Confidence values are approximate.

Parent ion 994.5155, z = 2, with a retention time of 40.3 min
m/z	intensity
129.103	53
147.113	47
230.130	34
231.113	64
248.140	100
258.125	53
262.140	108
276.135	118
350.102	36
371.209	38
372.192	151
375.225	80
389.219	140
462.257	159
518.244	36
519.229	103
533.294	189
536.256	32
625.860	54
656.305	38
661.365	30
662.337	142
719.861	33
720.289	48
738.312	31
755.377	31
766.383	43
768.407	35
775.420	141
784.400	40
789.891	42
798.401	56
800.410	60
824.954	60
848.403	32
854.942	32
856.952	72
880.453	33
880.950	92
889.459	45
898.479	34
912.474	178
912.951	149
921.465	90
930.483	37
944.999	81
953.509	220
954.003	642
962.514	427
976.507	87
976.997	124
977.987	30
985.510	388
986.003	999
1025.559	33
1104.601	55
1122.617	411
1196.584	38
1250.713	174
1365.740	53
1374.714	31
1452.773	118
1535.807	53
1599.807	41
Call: QFLM[+15.9949]SDKPLHLEASLDK
Confidence in the match: secure
Modifications: oxidation on M4
Chemical formula: C88H142N22O28S
Error: +4.0 ppm
Backbone bonds with an ion: 16 of 16
Fragment ions: 129.103 is y_1-18; 147.113 is y_1; 248.140 is a_2; 258.125 is b_2-18; 262.140 is y_2; 276.135 is b_2; 350.102 is M[+15.9949]SD internal; 371.209 is b_3-18; 372.192 is b_3-17; 375.225 is y_3; 389.219 is b_3; 462.257 is y_4; 518.244 is b_4-18; 519.229 is b_4-17; 533.294 is y_5; 536.256 is b_4; 625.860 is y_11(2+); 661.365 is PLHLEA internal; 662.337 is y_6; 719.861 is b_12-17(2+); 738.312 is b_6; 755.377 is b_13-17(2+); 768.407 is y_14-64(2+); 775.420 is y_7; 798.401 is b_14-18(2+); 800.410 is y_14(2+); 824.954 is y_15-64(2+); 848.403 is b_7-18; 854.942 is b_15-18(2+); 856.952 is y_15(2+); 898.479 is y_16-64(2+); 912.474 is y_8; 912.951 is b_16-17(2+); 921.465 is b_16(2+); 930.483 is y_16(2+); 962.514 is parent-64(2+); 985.510 is parent-18(2+); 986.003 is parent-17(2+); 1025.559 is y_9; 1104.601 is y_10-18; 1122.617 is y_10; 1196.584 is b_10-17; 1250.713 is y_11; 1365.740 is y_12; 1452.773 is y_13; 1535.807 is y_14-64; 1599.807 is y_14

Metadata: The analysed material came from Homo sapiens. Enzymatic digestion was performed using trypsin. Note that fragmentation was by HCD.